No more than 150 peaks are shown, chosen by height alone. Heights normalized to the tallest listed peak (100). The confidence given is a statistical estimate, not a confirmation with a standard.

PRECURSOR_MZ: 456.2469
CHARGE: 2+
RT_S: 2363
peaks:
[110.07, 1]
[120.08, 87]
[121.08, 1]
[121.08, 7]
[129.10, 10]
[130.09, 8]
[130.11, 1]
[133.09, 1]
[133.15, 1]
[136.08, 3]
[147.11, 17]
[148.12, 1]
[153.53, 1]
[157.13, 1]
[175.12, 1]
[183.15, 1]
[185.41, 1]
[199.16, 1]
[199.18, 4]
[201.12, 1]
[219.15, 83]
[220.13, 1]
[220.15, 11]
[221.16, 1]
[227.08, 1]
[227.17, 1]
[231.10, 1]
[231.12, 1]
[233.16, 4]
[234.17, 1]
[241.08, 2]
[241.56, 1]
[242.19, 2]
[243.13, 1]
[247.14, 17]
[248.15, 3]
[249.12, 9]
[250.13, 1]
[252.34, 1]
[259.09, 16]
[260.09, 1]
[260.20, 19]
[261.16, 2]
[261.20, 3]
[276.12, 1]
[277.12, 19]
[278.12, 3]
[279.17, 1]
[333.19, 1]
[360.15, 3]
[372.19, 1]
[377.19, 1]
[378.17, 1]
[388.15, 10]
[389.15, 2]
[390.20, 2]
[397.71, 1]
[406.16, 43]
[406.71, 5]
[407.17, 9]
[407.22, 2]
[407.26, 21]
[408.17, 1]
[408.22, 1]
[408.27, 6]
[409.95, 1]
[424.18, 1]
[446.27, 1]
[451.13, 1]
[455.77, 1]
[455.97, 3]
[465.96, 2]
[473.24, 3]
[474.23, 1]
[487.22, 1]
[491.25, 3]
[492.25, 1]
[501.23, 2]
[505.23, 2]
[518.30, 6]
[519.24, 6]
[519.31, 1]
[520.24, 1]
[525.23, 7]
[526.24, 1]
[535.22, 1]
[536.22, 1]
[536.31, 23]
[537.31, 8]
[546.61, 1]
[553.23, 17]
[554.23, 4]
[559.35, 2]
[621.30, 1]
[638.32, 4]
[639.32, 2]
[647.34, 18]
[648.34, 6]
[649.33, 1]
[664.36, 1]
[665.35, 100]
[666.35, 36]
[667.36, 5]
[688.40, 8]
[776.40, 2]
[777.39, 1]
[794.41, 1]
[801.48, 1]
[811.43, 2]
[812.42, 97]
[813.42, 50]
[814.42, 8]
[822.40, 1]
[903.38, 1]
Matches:
1) VFQ[Deamidated]EFIK (0.99)
Calculated monoisotopic mass: 910.4800 Da; Precursor mass error: -0.8 ppm; Explained intensity: 92%; Protein's organism: Homo sapiens
Annotated peaks:
immonium F 120.08
immonium F+i 121.08
y1-H2O 129.10
y1-NH3 130.09
y1-H2O+i 130.11
y1 147.11
y1+i 148.12
a2 219.15
a2+i 220.15
a2+2i 221.16
internal-Q[Deamidated]E-CO 231.10
internal-FI-CO 233.16
internal-FI-CO+i 234.17
internal-Q[Deamidated]E-H2O 241.08
y2-H2O 242.19
b2 247.14
b2+i 248.15
internal-FQ[Deamidated]-CO 249.12
internal-FQ[Deamidated]-CO+i 250.13
internal-Q[Deamidated]E 259.09
internal-Q[Deamidated]E+i 260.09
y2 260.20
internal-FI 261.16
y2+i 261.20
internal-FQ[Deamidated] 277.12
internal-FQ[Deamidated]+i 278.12
internal-EFI-H2O 372.19
internal-FQ[Deamidated]E-H2O 388.15
internal-FQ[Deamidated]E-H2O+i 389.15
internal-EFI 390.20
y6-H2O²⁺ 397.71
internal-FQ[Deamidated]E 406.16
y6²⁺ 406.71
internal-FQ[Deamidated]E+i 407.17
y6²⁺+i 407.22
y3 407.26
internal-FQ[Deamidated]E+2i 408.17
y3+i 408.27
b4-H2O 487.22
b4 505.23
y4-H2O 518.30
internal-Q[Deamidated]EFI 519.24
internal-Q[Deamidated]EFI+i 520.24
y4 536.31
y4+i 537.31
internal-FQ[Deamidated]EF 553.23
internal-FQ[Deamidated]EF+i 554.23
y5-H2O 647.34
y5-H2O+i 648.34
y5 665.35
y5+i 666.35
y5+2i 667.36
y6-H2O 794.41
y6 812.42
y6+i 813.42
y6+2i 814.42

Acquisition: This sample is of Homo sapiens origin. Proteolysis was carried out with trypsin. Method used for fragmentation: HCD.